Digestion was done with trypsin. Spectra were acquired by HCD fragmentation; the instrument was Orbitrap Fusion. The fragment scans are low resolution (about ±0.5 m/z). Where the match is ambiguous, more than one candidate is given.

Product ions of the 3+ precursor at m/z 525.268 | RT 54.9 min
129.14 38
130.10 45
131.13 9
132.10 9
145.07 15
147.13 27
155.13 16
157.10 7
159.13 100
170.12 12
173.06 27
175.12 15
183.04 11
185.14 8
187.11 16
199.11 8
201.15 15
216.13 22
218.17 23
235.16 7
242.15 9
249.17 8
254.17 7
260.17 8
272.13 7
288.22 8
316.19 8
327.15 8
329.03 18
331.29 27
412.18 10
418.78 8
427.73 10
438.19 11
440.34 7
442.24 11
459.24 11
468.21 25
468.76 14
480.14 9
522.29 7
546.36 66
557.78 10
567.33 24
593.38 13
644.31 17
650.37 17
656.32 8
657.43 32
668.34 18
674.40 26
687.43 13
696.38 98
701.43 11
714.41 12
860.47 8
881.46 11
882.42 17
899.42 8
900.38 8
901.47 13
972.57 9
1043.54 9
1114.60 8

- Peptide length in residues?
  13 residues long.

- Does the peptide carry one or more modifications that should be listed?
  No.

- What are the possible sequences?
  EAVREEWQSQLAK (confidence 99%)

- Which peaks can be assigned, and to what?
  129.14: y1-H2O
130.10: y1-NH3
147.13: y1
159.13: imm W
173.06: a2
201.15: b2
218.17: y2
272.13: a3
331.29: y3
438.19: b4-H2O
459.24: y4
546.36: y5
567.33: b5-H2O
656.32: y6-H2O
657.43: y6-NH3
674.40: y6
687.43: y11^2
696.38: b6-H2O
714.41: b6 or b12^2
860.47: y7
882.42: b7-H2O

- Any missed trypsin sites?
  The number of missed sites is 1: after R4.

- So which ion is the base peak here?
  It is imm W at m/z 159.13: the immonium ion of tryptophan.

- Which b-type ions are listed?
  b2.